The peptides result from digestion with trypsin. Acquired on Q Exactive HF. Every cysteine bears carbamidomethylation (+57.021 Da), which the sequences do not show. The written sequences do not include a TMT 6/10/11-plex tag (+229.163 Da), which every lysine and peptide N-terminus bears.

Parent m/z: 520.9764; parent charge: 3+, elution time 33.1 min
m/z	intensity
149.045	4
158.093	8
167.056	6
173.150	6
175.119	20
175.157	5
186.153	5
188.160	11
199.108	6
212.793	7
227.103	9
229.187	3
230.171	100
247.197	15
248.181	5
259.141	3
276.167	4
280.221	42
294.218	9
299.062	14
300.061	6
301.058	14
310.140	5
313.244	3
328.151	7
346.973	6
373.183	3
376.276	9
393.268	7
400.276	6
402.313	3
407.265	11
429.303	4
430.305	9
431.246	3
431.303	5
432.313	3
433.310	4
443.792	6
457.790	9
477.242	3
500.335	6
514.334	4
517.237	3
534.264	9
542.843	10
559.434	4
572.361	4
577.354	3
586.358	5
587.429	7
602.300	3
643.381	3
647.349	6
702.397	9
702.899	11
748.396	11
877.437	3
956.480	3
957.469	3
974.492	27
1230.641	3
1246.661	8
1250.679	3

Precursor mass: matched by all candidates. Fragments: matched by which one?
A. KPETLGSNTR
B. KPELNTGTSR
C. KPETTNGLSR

A, sequence KPETLGSNTR. The counts of b and y ions that match are 16 for A, 7 for B and 9 for C.

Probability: 0.99
Identified fragments: 158.093 y1-NH3; 175.119 y1; 230.171 intact tag; 259.141 y2-NH3; 276.167 y2; 294.218 b1++; 310.140 int. PET-H2O; 328.151 int. PET; 373.183 y3-NH3; 407.265 b3++; 457.790 b4++; 477.242 y4; 514.334 b5++; 517.237 y5-NH3; 534.264 y5; 542.843 b6++; 559.434 a1; 577.354 b7-H2O++; 586.358 b7++; 587.429 b1; 643.381 b8++; 647.349 y6; 748.396 y7; 877.437 y8; 956.480 y9-H2O; 957.469 y9-NH3; 974.492 y9